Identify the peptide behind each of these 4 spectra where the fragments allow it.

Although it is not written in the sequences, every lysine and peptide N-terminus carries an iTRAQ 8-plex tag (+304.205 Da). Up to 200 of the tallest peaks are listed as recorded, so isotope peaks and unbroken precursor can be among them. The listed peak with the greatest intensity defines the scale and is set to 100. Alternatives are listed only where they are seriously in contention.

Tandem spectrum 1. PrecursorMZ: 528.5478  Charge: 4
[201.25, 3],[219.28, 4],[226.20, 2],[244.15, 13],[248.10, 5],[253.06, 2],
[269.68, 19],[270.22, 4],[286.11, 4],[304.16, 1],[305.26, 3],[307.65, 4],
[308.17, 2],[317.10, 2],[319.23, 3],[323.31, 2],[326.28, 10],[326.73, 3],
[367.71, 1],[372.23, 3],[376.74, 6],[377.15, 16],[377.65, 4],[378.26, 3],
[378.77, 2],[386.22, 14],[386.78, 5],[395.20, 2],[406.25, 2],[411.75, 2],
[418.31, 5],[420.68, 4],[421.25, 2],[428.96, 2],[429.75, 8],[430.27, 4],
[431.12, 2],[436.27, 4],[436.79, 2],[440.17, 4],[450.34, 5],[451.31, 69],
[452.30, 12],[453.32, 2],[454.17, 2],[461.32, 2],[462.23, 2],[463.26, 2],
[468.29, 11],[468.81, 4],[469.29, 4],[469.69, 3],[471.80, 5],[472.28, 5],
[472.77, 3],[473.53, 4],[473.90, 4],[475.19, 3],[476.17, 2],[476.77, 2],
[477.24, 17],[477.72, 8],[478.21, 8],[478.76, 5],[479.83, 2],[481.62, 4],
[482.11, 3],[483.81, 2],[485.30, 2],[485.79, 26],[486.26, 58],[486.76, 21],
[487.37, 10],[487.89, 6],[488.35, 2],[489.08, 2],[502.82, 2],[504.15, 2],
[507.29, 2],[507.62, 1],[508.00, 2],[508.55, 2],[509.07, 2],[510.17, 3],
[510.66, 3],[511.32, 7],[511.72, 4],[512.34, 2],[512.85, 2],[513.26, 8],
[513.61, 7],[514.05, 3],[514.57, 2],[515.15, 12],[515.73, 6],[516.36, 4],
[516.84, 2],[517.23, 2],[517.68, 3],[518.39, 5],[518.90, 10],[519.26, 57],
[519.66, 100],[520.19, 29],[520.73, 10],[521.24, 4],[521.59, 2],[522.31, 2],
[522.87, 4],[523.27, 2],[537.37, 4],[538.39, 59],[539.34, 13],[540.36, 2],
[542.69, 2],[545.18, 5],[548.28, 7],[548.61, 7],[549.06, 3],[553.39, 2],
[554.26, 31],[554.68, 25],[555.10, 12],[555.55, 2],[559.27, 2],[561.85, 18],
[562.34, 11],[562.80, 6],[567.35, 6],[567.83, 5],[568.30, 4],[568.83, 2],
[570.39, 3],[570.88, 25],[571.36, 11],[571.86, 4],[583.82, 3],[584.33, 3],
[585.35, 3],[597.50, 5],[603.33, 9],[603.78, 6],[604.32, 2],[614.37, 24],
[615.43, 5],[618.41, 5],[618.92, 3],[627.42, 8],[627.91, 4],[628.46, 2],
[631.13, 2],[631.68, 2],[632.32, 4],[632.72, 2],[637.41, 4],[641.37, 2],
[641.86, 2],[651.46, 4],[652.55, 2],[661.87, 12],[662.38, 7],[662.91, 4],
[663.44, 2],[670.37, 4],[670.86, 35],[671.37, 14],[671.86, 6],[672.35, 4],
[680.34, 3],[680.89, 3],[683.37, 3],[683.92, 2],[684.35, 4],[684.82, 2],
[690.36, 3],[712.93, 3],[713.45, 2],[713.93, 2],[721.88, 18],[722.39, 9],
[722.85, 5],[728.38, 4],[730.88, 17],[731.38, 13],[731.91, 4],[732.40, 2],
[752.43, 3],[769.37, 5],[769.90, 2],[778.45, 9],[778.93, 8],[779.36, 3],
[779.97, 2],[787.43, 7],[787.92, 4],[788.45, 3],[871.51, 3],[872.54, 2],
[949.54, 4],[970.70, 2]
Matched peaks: 269.68 (y2²⁺), 326.28 (y3²⁺), 451.31 (y1), 452.30 (y1 isotope), 486.26 (b6²⁺), 507.29 (b2), 538.39 (y2), 539.34 (y2 isotope), 570.88 (y8²⁺), 651.46 (y3), 652.55 (y3 isotope), 670.86 (y10²⁺), 721.88 (b11-H2O²⁺), 730.88 (b11²⁺), 778.45 (b12-H2O²⁺)
Likeliest peptide: DSTYSLSSTLTLSK
Conf.: confident
Other candidates: none found
Bonds covered: 6 of 13; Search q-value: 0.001; Observed mass: 2110.162 Da

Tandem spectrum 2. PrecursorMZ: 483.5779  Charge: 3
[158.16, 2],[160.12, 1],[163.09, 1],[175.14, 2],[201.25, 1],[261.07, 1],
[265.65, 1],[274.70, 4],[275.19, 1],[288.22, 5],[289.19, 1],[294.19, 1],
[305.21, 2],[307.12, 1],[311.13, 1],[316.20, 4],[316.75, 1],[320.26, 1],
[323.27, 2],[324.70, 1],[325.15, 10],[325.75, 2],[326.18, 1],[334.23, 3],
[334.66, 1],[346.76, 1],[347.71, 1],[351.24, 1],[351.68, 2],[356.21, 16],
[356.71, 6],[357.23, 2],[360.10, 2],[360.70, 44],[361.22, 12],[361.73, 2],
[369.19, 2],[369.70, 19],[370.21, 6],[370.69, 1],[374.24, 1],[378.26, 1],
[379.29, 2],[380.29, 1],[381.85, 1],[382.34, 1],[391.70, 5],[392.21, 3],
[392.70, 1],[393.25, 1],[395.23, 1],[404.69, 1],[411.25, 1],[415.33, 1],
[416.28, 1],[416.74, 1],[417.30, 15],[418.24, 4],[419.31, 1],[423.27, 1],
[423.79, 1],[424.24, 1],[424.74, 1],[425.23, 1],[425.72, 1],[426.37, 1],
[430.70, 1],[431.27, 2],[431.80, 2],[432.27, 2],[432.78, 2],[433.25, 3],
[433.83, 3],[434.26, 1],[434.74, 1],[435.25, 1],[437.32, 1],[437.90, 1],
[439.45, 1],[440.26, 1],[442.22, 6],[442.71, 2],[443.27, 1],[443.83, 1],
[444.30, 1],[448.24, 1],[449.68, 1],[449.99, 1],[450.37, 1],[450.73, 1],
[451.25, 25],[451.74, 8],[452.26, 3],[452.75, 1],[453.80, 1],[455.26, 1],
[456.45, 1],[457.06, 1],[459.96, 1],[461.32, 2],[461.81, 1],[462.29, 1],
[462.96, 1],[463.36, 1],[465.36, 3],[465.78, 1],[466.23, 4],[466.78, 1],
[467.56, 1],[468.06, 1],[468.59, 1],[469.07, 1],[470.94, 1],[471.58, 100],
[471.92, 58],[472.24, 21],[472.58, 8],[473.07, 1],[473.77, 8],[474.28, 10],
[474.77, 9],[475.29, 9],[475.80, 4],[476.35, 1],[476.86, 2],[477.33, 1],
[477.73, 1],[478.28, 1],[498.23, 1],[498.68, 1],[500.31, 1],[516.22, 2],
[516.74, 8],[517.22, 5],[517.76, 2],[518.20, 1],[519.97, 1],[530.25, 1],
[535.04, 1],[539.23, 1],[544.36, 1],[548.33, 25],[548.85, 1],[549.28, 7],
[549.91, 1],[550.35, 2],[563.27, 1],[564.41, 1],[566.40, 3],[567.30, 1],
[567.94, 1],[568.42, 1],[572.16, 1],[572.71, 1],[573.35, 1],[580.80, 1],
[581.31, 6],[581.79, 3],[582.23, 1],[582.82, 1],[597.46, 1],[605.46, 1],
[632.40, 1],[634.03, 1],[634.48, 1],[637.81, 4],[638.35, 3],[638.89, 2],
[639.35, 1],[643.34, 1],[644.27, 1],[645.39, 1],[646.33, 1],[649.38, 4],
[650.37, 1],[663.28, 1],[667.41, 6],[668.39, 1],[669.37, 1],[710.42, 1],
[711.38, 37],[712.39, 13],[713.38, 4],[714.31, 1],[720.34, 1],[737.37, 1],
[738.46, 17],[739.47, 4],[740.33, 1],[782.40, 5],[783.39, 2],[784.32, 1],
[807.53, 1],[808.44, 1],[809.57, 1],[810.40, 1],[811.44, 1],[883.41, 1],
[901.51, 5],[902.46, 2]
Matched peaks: 288.22 (y2), 356.21 (y5²⁺), 360.70 (b5-H2O²⁺), 369.70 (b5²⁺), 391.70 (y6²⁺), 417.30 (y3), 418.24 (y3 isotope), 451.25 (b6²⁺ or a2), 461.32 (b2-H2O), 548.33 (y4), 566.40 (b3), 567.30 (b3 isotope), 581.31 (b8²⁺), 649.38 (b4-H2O), 650.37 (b4-H2O isotope), 667.41 (b4), 668.39 (b4 isotope), 711.38 (y5), 712.39 (y5 isotope), 738.46 (b5), 739.47 (b5 isotope), 782.40 (y6), 783.39 (y6 isotope), 901.51 (b6), 902.46 (b6 isotope)
Likeliest peptide: SSSTAYMQ(deam)LR
Conf.: confident
Other candidates: none found
Bonds covered: 6 of 9; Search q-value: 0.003; Observed mass: 1447.712 Da

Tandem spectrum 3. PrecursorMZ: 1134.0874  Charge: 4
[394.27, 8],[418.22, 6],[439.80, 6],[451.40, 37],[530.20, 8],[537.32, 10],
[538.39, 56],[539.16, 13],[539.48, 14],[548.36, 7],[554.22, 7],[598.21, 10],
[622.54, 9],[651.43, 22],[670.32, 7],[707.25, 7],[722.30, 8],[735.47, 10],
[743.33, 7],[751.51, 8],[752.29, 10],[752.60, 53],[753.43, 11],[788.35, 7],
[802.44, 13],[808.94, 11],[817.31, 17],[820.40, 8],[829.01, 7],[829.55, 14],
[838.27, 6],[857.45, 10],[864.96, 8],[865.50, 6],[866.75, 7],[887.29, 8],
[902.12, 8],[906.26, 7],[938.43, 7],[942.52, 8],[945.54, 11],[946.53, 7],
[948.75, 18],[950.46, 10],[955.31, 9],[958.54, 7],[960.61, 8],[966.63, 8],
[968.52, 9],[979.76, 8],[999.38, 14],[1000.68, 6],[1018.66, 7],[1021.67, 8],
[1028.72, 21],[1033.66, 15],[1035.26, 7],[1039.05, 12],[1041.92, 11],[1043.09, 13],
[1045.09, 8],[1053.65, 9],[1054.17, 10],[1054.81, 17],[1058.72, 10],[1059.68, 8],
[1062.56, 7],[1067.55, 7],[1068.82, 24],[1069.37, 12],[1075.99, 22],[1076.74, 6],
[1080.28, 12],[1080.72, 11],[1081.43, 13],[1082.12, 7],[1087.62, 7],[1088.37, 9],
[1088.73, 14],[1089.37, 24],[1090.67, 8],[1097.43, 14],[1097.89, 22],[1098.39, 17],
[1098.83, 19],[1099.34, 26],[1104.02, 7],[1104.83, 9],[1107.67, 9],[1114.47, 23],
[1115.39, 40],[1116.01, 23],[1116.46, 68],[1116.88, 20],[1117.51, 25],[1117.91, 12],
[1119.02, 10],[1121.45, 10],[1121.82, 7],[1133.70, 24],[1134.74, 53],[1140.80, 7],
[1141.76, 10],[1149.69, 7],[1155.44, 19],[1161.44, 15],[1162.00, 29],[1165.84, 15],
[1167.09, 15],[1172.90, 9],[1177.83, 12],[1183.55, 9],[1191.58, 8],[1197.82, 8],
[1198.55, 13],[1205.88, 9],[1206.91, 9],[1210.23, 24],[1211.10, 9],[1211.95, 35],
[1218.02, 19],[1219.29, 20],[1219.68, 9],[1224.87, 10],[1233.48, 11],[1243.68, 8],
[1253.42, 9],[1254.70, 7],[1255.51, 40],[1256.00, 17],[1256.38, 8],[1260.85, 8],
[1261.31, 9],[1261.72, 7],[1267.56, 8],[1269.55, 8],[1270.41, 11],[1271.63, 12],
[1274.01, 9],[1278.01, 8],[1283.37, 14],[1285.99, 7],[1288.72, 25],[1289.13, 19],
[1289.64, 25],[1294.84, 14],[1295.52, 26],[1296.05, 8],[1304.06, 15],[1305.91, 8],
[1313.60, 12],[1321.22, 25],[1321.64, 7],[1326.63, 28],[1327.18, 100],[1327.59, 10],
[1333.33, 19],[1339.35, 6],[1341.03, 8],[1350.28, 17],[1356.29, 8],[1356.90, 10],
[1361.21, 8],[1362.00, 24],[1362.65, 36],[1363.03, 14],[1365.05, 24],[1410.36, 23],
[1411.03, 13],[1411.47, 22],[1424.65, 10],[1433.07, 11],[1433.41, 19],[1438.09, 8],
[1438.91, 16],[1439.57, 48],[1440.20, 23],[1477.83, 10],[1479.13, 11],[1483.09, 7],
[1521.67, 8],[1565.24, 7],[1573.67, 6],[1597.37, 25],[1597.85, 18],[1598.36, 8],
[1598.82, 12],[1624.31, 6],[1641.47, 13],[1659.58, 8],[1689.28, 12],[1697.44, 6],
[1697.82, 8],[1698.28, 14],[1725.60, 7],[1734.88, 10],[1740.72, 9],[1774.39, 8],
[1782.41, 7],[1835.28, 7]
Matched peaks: 451.40 (y1), 538.39 (y2), 651.43 (y3), 752.60 (y4), 753.43 (y4 isotope), 865.50 (y5), 945.54 (b6), 946.53 (b6 isotope), 966.63 (y6), 1053.65 (y7), 1140.80 (y8), 1740.72 (b27²⁺)
Likeliest peptide: VDNALQSGNSQESVTEQDSKDSTYSLSSTLTLSK with an M+1 precursor
Conf.: unlikely
Other candidates: VDNALQSGN(deam)SQESVTEQDSKDSTYSLSSTLTLSK [unlikely]; VDNALQSGNSQ(deam)ESVTEQDSKDSTYSLSSTLTLSK [unlikely]; VDNALQSGNSQESVTEQ(deam)DSKDSTYSLSSTLTLSK [unlikely]
Observed mass: 4532.320 Da (M+1 peak)

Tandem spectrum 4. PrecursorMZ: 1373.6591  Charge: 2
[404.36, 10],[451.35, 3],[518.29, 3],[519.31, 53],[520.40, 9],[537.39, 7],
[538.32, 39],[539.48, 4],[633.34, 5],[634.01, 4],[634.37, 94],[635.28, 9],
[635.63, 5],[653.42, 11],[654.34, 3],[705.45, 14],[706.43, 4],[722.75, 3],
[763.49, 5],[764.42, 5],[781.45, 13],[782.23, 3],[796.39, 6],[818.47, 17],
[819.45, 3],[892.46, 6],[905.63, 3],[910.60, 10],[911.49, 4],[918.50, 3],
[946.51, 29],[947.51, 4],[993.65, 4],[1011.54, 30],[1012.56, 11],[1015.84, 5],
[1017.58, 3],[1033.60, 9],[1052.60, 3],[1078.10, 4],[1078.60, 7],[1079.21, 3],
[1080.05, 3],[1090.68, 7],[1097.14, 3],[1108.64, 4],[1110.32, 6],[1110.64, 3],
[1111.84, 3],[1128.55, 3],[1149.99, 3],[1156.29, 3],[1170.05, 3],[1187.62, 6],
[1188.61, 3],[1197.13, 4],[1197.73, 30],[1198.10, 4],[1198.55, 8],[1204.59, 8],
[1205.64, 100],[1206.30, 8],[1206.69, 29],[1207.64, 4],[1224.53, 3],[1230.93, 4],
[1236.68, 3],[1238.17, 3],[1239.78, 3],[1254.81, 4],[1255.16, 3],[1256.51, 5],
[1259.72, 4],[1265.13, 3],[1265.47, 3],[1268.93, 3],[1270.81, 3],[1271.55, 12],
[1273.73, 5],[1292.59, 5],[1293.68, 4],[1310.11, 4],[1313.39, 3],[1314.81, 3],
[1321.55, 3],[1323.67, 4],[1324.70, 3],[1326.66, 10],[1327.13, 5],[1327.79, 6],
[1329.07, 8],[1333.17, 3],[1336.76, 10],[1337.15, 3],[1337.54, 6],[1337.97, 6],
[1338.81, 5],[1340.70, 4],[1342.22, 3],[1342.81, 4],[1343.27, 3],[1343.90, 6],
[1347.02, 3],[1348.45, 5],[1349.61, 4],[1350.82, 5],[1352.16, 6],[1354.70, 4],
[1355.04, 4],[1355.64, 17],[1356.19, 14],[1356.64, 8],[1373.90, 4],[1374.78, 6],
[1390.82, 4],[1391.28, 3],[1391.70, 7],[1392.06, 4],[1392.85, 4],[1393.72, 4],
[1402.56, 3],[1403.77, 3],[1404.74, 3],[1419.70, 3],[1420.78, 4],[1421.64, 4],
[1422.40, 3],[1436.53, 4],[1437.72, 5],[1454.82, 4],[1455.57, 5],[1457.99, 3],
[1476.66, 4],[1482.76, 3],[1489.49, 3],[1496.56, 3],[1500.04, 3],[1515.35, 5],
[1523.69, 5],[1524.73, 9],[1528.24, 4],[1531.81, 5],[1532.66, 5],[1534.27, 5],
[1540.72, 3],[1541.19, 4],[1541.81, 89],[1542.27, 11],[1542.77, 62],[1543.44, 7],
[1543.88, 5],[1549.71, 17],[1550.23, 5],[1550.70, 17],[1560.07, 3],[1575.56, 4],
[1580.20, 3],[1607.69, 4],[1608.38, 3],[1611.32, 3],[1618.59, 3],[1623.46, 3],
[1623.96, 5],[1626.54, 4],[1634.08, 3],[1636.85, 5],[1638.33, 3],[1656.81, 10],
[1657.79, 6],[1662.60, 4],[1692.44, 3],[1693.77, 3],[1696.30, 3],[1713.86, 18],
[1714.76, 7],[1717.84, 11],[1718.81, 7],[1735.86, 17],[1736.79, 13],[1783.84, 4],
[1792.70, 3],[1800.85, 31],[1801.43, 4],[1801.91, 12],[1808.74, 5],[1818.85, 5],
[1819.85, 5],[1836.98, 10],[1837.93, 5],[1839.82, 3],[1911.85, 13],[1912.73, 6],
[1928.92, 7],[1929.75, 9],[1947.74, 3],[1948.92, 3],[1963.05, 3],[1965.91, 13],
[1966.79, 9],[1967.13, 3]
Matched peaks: 404.36 (b1), 451.35 (y1), 519.31 (b2), 538.32 (y2), 539.48 (y2 isotope), 634.37 (b3), 635.28 (b3 isotope), 653.42 (y3), 654.34 (y3 isotope), 705.45 (b4), 706.43 (b4 isotope), 764.42 (y4-NH3), 781.45 (y4), 818.47 (b5), 819.45 (b5 isotope), 910.60 (y5), 911.49 (y5 isotope), 918.50 (a6), 946.51 (b6), 947.51 (b6 isotope), 1011.54 (y6), 1012.56 (y6 isotope), 1033.60 (b7), 1090.68 (b8), 1110.64 (y7), 1187.62 (b9-H2O), 1197.73 (y8), 1205.64 (b9), 1292.59 (b10), 1293.68 (b10 isotope), 1326.66 (y9), 1420.78 (b11), 1421.64 (b11 isotope), 1437.72 (y10-NH3), 1454.82 (y10), 1524.73 (y11-NH3), 1531.81 (b12-H2O), 1541.81 (y11), 1549.71 (b12), 1636.85 (b13), 1656.81 (y12), 1657.79 (y12 isotope), 1713.86 (y13), 1714.76 (y13 isotope), 1717.84 (b14-H2O), 1735.86 (b14), 1736.79 (b14 isotope), 1783.84 (y14-NH3), 1800.85 (y14), 1818.85 (b15-H2O), 1836.98 (b15), 1837.93 (b15 isotope), 1911.85 (y15-NH3), 1912.73 (y15-NH3 isotope), 1928.92 (y15), 1929.75 (y15 isotope), 1965.91 (b16), 1966.79 (b16 isotope)
Likeliest peptide: VDN(deam)ALQSGN(deam)SQESVTEQDSK
Conf.: likely
Other candidates: VDN(deam)ALQSGNSQ(deam)ESVTEQDSK [unlikely]
Observed mass: 2745.304 Da

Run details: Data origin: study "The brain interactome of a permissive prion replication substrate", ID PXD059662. Taxonomy: Mus musculus. Digest: trypsin. Instrument = Orbitrap Fusion; fragmentation = CID. Expect fragment mass errors of up to 0.5 m/z.